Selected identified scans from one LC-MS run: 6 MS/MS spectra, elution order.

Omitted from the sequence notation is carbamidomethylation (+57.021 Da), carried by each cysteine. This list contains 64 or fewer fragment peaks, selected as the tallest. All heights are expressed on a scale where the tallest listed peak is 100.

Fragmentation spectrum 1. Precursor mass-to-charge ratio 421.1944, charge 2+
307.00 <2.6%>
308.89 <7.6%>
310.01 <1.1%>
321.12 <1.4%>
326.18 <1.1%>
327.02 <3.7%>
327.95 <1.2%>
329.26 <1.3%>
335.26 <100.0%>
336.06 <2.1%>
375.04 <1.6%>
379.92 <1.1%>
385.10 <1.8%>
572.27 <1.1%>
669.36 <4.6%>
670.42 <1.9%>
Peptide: GDPGDAGPR (confident, 99%)
PTMs: none; Formula: C33H52N12O14; Matched intensity: 82%; Taxon: Homo sapiens; Measured neutral mass: 840.374 Da
Interpreted peaks:
307.00 <2.6%> = ?
308.89 <7.6%> = ?
310.01 <1.1%> = ?
321.12 <1.4%> = ?
326.18 <1.1%> = ?
327.02 <3.7%> = b4
327.95 <1.2%> = ?
329.26 <1.3%> = ?
335.26 <100.0%> = y7++
336.06 <2.1%> = ?
375.04 <1.6%> = ?
379.92 <1.1%> = ?
385.10 <1.8%> = ?
572.27 <1.1%> = ?
669.36 <4.6%> = y7
670.42 <1.9%> = y7 isotope

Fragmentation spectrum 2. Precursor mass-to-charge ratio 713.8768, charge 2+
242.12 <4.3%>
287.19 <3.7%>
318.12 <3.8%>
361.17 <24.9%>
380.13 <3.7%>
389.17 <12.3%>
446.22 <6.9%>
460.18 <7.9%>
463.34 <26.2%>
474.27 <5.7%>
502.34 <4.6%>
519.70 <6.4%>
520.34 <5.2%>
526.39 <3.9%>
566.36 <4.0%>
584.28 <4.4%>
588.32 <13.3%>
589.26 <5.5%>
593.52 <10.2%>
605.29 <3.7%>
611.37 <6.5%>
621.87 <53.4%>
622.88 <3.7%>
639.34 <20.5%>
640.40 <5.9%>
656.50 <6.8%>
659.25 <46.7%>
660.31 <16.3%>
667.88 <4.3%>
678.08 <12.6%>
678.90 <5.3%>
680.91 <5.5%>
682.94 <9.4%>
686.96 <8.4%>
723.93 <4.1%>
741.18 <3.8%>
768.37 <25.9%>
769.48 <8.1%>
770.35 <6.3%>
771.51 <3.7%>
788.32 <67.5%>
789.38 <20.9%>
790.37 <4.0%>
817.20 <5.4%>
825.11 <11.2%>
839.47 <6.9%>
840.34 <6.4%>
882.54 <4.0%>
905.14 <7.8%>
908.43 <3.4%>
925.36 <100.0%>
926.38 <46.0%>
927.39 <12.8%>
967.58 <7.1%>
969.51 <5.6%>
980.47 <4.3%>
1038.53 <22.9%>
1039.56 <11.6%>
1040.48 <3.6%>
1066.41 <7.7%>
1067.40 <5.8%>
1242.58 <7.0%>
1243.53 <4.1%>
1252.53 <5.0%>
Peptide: ALGFIHEAQVGER (confident, 99%)
PTMs: none; Formula: C63H99N19O19; Matched intensity: 78%; Taxon: Homo sapiens; Measured neutral mass: 1425.739 Da
Interpreted peaks:
242.12 <4.3%> = b3
287.19 <3.7%> = y2-NH3
318.12 <3.8%> = ?
361.17 <24.9%> = y3
380.13 <3.7%> = ?
389.17 <12.3%> = b4
446.22 <6.9%> = ?
460.18 <7.9%> = y4
463.34 <26.2%> = y8++
474.27 <5.7%> = a5
502.34 <4.6%> = b5
519.70 <6.4%> = y9++
520.34 <5.2%> = ?
526.39 <3.9%> = ?
566.36 <4.0%> = ?
584.28 <4.4%> = ?
588.32 <13.3%> = y5
589.26 <5.5%> = y5 isotope
593.52 <10.2%> = y10++
605.29 <3.7%> = ?
611.37 <6.5%> = a6
621.87 <53.4%> = y11++
622.88 <3.7%> = ?
639.34 <20.5%> = b6
640.40 <5.9%> = b6 isotope
656.50 <6.8%> = ?
659.25 <46.7%> = y6
660.31 <16.3%> = y6 isotope
667.88 <4.3%> = ?
678.08 <12.6%> = ?
678.90 <5.3%> = ?
680.91 <5.5%> = ?
682.94 <9.4%> = ?
686.96 <8.4%> = ?
723.93 <4.1%> = ?
741.18 <3.8%> = ?
768.37 <25.9%> = b7
769.48 <8.1%> = b7 isotope
770.35 <6.3%> = ?
771.51 <3.7%> = ?
788.32 <67.5%> = y7
789.38 <20.9%> = y7 isotope
790.37 <4.0%> = ?
817.20 <5.4%> = ?
825.11 <11.2%> = ?
839.47 <6.9%> = b8
840.34 <6.4%> = ?
882.54 <4.0%> = ?
905.14 <7.8%> = ?
908.43 <3.4%> = y8-NH3
925.36 <100.0%> = y8
926.38 <46.0%> = y8 isotope
927.39 <12.8%> = ?
967.58 <7.1%> = b9
969.51 <5.6%> = ?
980.47 <4.3%> = ?
1038.53 <22.9%> = y9
1039.56 <11.6%> = y9 isotope
1040.48 <3.6%> = ?
1066.41 <7.7%> = b10
1067.40 <5.8%> = b10 isotope
1242.58 <7.0%> = y11
1243.53 <4.1%> = y11 isotope
1252.53 <5.0%> = b12

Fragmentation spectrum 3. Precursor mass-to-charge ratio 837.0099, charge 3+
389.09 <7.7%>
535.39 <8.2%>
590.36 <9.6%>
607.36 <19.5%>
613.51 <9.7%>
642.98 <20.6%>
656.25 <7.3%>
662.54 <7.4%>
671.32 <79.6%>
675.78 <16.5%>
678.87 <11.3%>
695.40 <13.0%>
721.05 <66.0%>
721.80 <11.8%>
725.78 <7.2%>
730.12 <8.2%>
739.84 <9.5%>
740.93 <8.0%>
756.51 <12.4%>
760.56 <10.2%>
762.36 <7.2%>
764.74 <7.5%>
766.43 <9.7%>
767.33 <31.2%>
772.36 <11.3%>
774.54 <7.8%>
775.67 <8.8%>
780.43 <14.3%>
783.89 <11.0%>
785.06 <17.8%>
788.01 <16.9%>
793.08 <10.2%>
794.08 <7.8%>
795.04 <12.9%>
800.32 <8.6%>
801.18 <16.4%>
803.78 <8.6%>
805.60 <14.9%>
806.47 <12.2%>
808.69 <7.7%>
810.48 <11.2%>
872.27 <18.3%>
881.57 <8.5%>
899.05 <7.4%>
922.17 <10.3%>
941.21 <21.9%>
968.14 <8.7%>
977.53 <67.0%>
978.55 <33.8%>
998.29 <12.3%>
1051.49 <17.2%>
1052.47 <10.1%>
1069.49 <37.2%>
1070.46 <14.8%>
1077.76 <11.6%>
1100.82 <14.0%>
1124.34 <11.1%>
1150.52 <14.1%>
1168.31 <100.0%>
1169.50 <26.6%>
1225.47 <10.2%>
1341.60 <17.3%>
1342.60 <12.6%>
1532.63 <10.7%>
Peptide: YQCTCLDGAVGCM[Oxidation]PLCSMDVR (confident, 99%)
PTMs: oxidation on M13; Formula: C99H161N29O35S6; Matched intensity: 58%; Taxon: Homo sapiens; Measured neutral mass: 2508.008 Da
Interpreted peaks:
389.09 <7.7%> = ?
535.39 <8.2%> = b9++ or b4-H2O
590.36 <9.6%> = y5-NH3
607.36 <19.5%> = y5
613.51 <9.7%> = b11++
642.98 <20.6%> = y10++
656.25 <7.3%> = ?
662.54 <7.4%> = y11-H2O++
671.32 <79.6%> = y11++
675.78 <16.5%> = ?
678.87 <11.3%> = ?
695.40 <13.0%> = ?
721.05 <66.0%> = y12++
721.80 <11.8%> = ?
725.78 <7.2%> = ?
730.12 <8.2%> = ?
739.84 <9.5%> = ?
740.93 <8.0%> = ?
756.51 <12.4%> = y13++
760.56 <10.2%> = ?
762.36 <7.2%> = ?
764.74 <7.5%> = ?
766.43 <9.7%> = ?
767.33 <31.2%> = y6
772.36 <11.3%> = ?
774.54 <7.8%> = ?
775.67 <8.8%> = ?
780.43 <14.3%> = ?
783.89 <11.0%> = ?
785.06 <17.8%> = y14++
788.01 <16.9%> = ?
793.08 <10.2%> = ?
794.08 <7.8%> = ?
795.04 <12.9%> = ?
800.32 <8.6%> = ?
801.18 <16.4%> = ?
803.78 <8.6%> = ?
805.60 <14.9%> = ?
806.47 <12.2%> = ?
808.69 <7.7%> = ?
810.48 <11.2%> = ?
872.27 <18.3%> = ?
881.57 <8.5%> = ?
899.05 <7.4%> = y16++
922.17 <10.3%> = ?
941.21 <21.9%> = ?
968.14 <8.7%> = ?
977.53 <67.0%> = y8
978.55 <33.8%> = y8 isotope
998.29 <12.3%> = b8
1051.49 <17.2%> = b9-H2O
1052.47 <10.1%> = ?
1069.49 <37.2%> = b9
1070.46 <14.8%> = b9 isotope
1077.76 <11.6%> = ?
1100.82 <14.0%> = ?
1124.34 <11.1%> = ?
1150.52 <14.1%> = b10-H2O
1168.31 <100.0%> = b20++
1169.50 <26.6%> = ?
1225.47 <10.2%> = b11
1341.60 <17.3%> = y11
1342.60 <12.6%> = y11 isotope
1532.63 <10.7%> = b13

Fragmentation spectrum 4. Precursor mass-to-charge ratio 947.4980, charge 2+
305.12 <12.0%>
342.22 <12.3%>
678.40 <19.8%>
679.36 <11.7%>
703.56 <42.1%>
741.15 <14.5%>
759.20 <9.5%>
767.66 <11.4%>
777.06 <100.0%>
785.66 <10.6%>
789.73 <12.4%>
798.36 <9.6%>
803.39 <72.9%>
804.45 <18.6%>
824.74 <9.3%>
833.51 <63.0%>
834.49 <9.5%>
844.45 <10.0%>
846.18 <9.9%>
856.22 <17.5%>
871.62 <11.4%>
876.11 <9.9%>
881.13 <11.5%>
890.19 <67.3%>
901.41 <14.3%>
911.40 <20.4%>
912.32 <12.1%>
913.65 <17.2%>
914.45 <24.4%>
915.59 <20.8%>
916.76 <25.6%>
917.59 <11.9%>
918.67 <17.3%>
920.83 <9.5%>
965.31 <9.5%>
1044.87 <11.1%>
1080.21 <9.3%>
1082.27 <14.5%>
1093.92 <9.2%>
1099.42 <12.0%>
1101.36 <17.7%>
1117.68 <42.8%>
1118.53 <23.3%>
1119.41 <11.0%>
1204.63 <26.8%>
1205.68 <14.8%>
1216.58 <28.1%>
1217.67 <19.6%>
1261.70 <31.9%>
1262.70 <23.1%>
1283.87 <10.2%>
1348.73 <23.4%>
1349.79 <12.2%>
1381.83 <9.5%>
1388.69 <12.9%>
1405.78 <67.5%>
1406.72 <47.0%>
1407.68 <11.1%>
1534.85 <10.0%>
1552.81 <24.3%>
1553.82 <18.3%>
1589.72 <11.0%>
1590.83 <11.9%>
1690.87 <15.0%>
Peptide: DLLFGSGSWPRPYLTGK (confident, 99%)
PTMs: none; Formula: C89H132N22O24; Matched intensity: 59%; Taxon: Homo sapiens; Measured neutral mass: 1892.981 Da
Interpreted peaks:
305.12 <12.0%> = y3
342.22 <12.3%> = b3
678.40 <19.8%> = y6
679.36 <11.7%> = ?
703.56 <42.1%> = y13++
741.15 <14.5%> = ?
759.20 <9.5%> = ?
767.66 <11.4%> = ?
777.06 <100.0%> = y14++
785.66 <10.6%> = ?
789.73 <12.4%> = ?
798.36 <9.6%> = ?
803.39 <72.9%> = ?
804.45 <18.6%> = ?
824.74 <9.3%> = ?
833.51 <63.0%> = y15++
834.49 <9.5%> = y7
844.45 <10.0%> = ?
846.18 <9.9%> = b15++
856.22 <17.5%> = ?
871.62 <11.4%> = ?
876.11 <9.9%> = ?
881.13 <11.5%> = ?
890.19 <67.3%> = y16++
901.41 <14.3%> = ?
911.40 <20.4%> = ?
912.32 <12.1%> = ?
913.65 <17.2%> = ?
914.45 <24.4%> = ?
915.59 <20.8%> = ?
916.76 <25.6%> = ?
917.59 <11.9%> = ?
918.67 <17.3%> = ?
920.83 <9.5%> = ?
965.31 <9.5%> = ?
1044.87 <11.1%> = ?
1080.21 <9.3%> = ?
1082.27 <14.5%> = ?
1093.92 <9.2%> = ?
1099.42 <12.0%> = ?
1101.36 <17.7%> = ?
1117.68 <42.8%> = y9
1118.53 <23.3%> = y9 isotope
1119.41 <11.0%> = ?
1204.63 <26.8%> = y10
1205.68 <14.8%> = y10 isotope
1216.58 <28.1%> = b11
1217.67 <19.6%> = b11 isotope
1261.70 <31.9%> = y11
1262.70 <23.1%> = y11 isotope
1283.87 <10.2%> = ?
1348.73 <23.4%> = y12
1349.79 <12.2%> = y12 isotope
1381.83 <9.5%> = ?
1388.69 <12.9%> = y13-NH3
1405.78 <67.5%> = y13
1406.72 <47.0%> = y13 isotope
1407.68 <11.1%> = ?
1534.85 <10.0%> = ?
1552.81 <24.3%> = y14
1553.82 <18.3%> = y14 isotope
1589.72 <11.0%> = b14
1590.83 <11.9%> = b14 isotope
1690.87 <15.0%> = b15

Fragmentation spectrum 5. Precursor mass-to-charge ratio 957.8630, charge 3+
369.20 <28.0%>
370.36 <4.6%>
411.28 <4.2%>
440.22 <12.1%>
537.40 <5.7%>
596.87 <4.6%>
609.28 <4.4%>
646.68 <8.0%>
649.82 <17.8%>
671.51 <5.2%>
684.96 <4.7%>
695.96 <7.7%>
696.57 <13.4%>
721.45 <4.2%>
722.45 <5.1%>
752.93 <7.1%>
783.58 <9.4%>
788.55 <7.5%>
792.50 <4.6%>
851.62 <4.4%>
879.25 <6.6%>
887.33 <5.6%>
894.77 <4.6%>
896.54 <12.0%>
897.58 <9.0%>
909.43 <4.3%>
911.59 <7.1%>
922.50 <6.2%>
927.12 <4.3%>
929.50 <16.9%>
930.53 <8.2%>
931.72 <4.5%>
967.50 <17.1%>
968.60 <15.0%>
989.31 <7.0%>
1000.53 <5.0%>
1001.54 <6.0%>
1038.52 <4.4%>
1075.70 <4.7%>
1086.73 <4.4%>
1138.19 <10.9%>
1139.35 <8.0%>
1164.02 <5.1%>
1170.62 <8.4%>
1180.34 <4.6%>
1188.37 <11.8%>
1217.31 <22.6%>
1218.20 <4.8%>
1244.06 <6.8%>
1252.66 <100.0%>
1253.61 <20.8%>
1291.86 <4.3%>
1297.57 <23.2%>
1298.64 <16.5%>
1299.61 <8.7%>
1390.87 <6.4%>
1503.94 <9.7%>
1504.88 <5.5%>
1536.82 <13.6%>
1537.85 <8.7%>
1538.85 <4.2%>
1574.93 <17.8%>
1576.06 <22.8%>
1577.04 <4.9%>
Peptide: LLAEQEVLAPQVVLAPGGGAAYNLGAPPR (probable, 90%)
PTMs: none; Formula: C130H211N35O38; Matched intensity: 45%; Taxon: Homo sapiens; Measured neutral mass: 2870.567 Da
Interpreted peaks:
369.20 <28.0%> = y3
370.36 <4.6%> = y3 isotope
411.28 <4.2%> = ?
440.22 <12.1%> = y4
537.40 <5.7%> = b5-H2O
596.87 <4.6%> = ?
609.28 <4.4%> = ?
646.68 <8.0%> = ?
649.82 <17.8%> = y14++
671.51 <5.2%> = ?
684.96 <4.7%> = y15++
695.96 <7.7%> = ?
696.57 <13.4%> = ?
721.45 <4.2%> = ?
722.45 <5.1%> = ?
752.93 <7.1%> = ?
783.58 <9.4%> = ?
788.55 <7.5%> = ?
792.50 <4.6%> = ?
851.62 <4.4%> = ?
879.25 <6.6%> = ?
887.33 <5.6%> = y8
894.77 <4.6%> = ?
896.54 <12.0%> = b8
897.58 <9.0%> = ?
909.43 <4.3%> = ?
911.59 <7.1%> = ?
922.50 <6.2%> = ?
927.12 <4.3%> = ?
929.50 <16.9%> = ?
930.53 <8.2%> = ?
931.72 <4.5%> = ?
967.50 <17.1%> = b9
968.60 <15.0%> = ?
989.31 <7.0%> = ?
1000.53 <5.0%> = ?
1001.54 <6.0%> = ?
1038.52 <4.4%> = ?
1075.70 <4.7%> = ?
1086.73 <4.4%> = ?
1138.19 <10.9%> = ?
1139.35 <8.0%> = ?
1164.02 <5.1%> = ?
1170.62 <8.4%> = ?
1180.34 <4.6%> = ?
1188.37 <11.8%> = b24++
1217.31 <22.6%> = ?
1218.20 <4.8%> = ?
1244.06 <6.8%> = ?
1252.66 <100.0%> = b26++
1253.61 <20.8%> = ?
1291.86 <4.3%> = ?
1297.57 <23.2%> = y14
1298.64 <16.5%> = y14 isotope
1299.61 <8.7%> = ?
1390.87 <6.4%> = b13
1503.94 <9.7%> = b14
1504.88 <5.5%> = b14 isotope
1536.82 <13.6%> = ?
1537.85 <8.7%> = ?
1538.85 <4.2%> = ?
1574.93 <17.8%> = b15
1576.06 <22.8%> = ?
1577.04 <4.9%> = ?

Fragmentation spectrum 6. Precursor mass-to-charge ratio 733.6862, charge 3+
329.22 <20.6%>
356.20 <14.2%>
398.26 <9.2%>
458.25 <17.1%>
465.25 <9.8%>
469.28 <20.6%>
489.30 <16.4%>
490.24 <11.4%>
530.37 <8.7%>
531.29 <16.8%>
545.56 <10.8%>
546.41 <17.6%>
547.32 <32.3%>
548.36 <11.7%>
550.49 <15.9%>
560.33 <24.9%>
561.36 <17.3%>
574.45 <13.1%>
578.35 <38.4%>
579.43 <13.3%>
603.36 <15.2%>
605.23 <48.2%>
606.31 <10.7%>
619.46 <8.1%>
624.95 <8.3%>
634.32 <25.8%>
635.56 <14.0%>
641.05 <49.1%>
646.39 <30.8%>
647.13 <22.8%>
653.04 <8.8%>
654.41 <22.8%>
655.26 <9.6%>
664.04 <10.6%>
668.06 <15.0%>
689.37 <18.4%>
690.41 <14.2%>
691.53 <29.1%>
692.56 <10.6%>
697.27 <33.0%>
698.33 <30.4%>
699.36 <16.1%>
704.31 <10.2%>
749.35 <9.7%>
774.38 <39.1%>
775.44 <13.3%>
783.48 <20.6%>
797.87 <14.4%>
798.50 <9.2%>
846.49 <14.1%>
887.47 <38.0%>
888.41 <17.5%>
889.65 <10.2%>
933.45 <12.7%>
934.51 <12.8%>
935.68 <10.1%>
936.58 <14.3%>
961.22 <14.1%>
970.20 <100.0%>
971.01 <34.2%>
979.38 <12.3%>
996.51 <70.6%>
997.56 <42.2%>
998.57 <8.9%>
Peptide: LFPYLDPFDSASQLM[Oxidation]EPGR (confident, 99%)
PTMs: oxidation on M15; Formula: C100H147N23O31S; Matched intensity: 24%; Taxon: Homo sapiens; Measured neutral mass: 2198.037 Da
Interpreted peaks:
329.22 <20.6%> = y3
356.20 <14.2%> = ?
398.26 <9.2%> = ?
458.25 <17.1%> = y4
465.25 <9.8%> = ?
469.28 <20.6%> = ?
489.30 <16.4%> = ?
490.24 <11.4%> = ?
530.37 <8.7%> = ?
531.29 <16.8%> = ?
545.56 <10.8%> = ?
546.41 <17.6%> = y10++
547.32 <32.3%> = ?
548.36 <11.7%> = ?
550.49 <15.9%> = ?
560.33 <24.9%> = ?
561.36 <17.3%> = ?
574.45 <13.1%> = ?
578.35 <38.4%> = ?
579.43 <13.3%> = ?
603.36 <15.2%> = ?
605.23 <48.2%> = y5
606.31 <10.7%> = y5 isotope
619.46 <8.1%> = ?
624.95 <8.3%> = ?
634.32 <25.8%> = b5
635.56 <14.0%> = ?
641.05 <49.1%> = ?
646.39 <30.8%> = ?
647.13 <22.8%> = ?
653.04 <8.8%> = ?
654.41 <22.8%> = ?
655.26 <9.6%> = ?
664.04 <10.6%> = ?
668.06 <15.0%> = ?
689.37 <18.4%> = ?
690.41 <14.2%> = ?
691.53 <29.1%> = ?
692.56 <10.6%> = ?
697.27 <33.0%> = ?
698.33 <30.4%> = ?
699.36 <16.1%> = ?
704.31 <10.2%> = ?
749.35 <9.7%> = b6
774.38 <39.1%> = ?
775.44 <13.3%> = ?
783.48 <20.6%> = y14++
797.87 <14.4%> = b14++
798.50 <9.2%> = ?
846.49 <14.1%> = b7 or y7
887.47 <38.0%> = ?
888.41 <17.5%> = ?
889.65 <10.2%> = ?
933.45 <12.7%> = y8
934.51 <12.8%> = ?
935.68 <10.1%> = ?
936.58 <14.3%> = ?
961.22 <14.1%> = ?
970.20 <100.0%> = y17++
971.01 <34.2%> = ?
979.38 <12.3%> = ?
996.51 <70.6%> = ?
997.56 <42.2%> = ?
998.57 <8.9%> = ?

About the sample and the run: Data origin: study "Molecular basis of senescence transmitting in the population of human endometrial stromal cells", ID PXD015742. Sample from Homo sapiens. Experimental condition: strain: endometrial stromal cells from menstrual blood; material: conditioned medium (secretome); treatment: sublethal H2O2 oxidative stress (senescent); time: 7 days after oxidative stress; medium: serum-free DMEM/F12, 16 h conditioning. Protease: trypsin. Source instrument: LTQ Orbitrap Velos. The fragment scans are low resolution (about ±0.5 m/z).